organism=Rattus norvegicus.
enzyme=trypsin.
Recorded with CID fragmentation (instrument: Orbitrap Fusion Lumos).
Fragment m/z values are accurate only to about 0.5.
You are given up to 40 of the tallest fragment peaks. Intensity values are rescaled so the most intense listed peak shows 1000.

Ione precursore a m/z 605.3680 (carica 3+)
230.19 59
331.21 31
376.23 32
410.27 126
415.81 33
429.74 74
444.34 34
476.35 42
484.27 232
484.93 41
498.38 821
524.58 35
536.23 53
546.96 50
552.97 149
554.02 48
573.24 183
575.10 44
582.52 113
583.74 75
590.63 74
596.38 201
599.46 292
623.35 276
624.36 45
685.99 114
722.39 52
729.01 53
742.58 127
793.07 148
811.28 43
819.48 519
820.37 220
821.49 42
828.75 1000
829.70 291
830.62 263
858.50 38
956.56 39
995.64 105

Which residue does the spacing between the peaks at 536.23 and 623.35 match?
The match is serine (S): gap 87.12, residue mass 87.03.

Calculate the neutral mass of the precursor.
It is 1813.082 Da, since (m/z − 1.00728) × 3 gives that value.

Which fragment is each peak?
376.23 → y1
536.23 → y2
623.35 → y3
722.39 → y4
819.48 → y5
410.27 → y5^2
956.56 → y6
685.99 → y8^2
742.58 → y9^2
331.21 → b1
444.34 → b2
858.50 → b4
429.74 → b4^2
995.64 → b5
498.38 → b5^2
546.96 → b6^2
596.38 → b7^2
484.27 → b3-NH3
599.46 → precursor-H2O^3
624.36 → y3 13C
820.37 → y5 13C

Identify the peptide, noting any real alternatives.
(tmt)-TLGK(tmt)HPVSC(cam)K(tmt)
Assignment confidence: confident, 99%
Also possible: -

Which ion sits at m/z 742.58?
The peak at m/z 742.58 is y9^2: the last 9 residues (LGKHPVSCK), charge 2+.

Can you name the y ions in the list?
y1, y2, y3, y4, y5, y6, y8 and y9.